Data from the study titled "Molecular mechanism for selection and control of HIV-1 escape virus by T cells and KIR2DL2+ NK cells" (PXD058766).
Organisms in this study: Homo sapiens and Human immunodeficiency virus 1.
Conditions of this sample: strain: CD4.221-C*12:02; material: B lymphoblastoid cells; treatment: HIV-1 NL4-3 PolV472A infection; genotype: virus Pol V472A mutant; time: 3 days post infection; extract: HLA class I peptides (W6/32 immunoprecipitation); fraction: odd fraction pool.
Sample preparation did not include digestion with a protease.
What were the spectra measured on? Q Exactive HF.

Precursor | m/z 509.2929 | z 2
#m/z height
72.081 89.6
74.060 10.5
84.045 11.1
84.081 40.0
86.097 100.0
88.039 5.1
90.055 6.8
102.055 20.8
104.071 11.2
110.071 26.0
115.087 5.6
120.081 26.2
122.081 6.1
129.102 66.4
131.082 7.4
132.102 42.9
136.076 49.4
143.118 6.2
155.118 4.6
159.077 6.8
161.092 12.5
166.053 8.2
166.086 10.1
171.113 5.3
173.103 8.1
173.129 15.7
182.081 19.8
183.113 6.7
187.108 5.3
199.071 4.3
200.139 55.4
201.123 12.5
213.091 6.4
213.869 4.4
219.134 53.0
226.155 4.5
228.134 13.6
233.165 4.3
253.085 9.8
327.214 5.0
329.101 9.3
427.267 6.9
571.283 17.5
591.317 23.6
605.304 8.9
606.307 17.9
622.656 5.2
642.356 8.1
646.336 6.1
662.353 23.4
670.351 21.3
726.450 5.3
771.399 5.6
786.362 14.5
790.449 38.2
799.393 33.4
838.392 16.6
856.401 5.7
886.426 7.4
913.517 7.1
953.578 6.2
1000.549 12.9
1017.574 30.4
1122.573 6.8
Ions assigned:
166.053  y1 +M(ox)
253.085  y2 +S
591.317  y5 +PKI
662.353  y6 +A
790.449  y7 +K
228.134  b2 +NI
427.267  b4 +KA
102.055  y1-64
726.450  y7-64
200.139  a2
1017.574  prec
84.081  K-17 immonium
86.097  L/I immonium
Potential peptides: {"NIKAPKISM(ox)": "99%"}
Mods: oxidation on M9
Calculated mass: 1016.5689 Da
Mass error: +2.4 ppm
Backbone bonds with an ion: 5 of 8
Species: Homo sapiens
Order not fixed by the main ion series: N1-I2, P5-I7